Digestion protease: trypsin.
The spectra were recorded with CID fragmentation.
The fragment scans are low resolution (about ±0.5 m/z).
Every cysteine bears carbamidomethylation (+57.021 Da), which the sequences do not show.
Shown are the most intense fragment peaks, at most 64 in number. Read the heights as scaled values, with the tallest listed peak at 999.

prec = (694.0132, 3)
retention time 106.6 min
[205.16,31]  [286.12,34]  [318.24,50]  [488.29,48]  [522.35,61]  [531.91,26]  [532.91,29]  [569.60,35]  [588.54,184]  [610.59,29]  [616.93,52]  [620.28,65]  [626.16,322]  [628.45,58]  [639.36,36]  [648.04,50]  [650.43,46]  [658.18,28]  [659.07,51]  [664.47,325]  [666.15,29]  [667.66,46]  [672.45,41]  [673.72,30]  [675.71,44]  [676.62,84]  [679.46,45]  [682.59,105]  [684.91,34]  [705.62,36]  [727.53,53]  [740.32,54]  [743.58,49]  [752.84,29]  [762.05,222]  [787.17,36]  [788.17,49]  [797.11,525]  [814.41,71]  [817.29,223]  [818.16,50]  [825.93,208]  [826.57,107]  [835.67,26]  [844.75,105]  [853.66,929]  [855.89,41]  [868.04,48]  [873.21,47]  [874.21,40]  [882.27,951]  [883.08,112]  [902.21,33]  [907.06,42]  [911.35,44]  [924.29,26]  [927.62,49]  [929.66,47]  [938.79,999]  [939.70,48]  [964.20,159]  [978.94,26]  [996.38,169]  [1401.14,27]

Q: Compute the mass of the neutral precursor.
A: 2079.018 Da = 3 × (m/z − 1.00728).

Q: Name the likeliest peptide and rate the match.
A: YLK[Label:13C(6)15N(2)]DHHFDNVSDIIGLDA
Confidence: secure, 99%

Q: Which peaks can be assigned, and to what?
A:
mz,ion
205.16,y2
318.24,y3
488.29,y5
532.91,b8++
588.54,b15+++
626.16,b16+++
639.36,b10++
664.47,b17+++
682.59,b11++
740.32,b12++
797.11,b13++
844.75,b14-H2O++
853.66,b14++
882.27,b15++
938.79,b16++
996.38,b17++

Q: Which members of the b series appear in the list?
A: b8, b10, b11, b12, b13, b14, b15, b16 and b17.

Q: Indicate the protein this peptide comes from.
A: Dihydroorotate dehydrogenase (quinone) (pyrD, A0A0H3KAP8), residues 337 to 354.

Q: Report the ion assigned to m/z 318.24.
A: The ion at m/z 318.24 is y3, corresponding to the last 3 residues (LDA), charge 1+.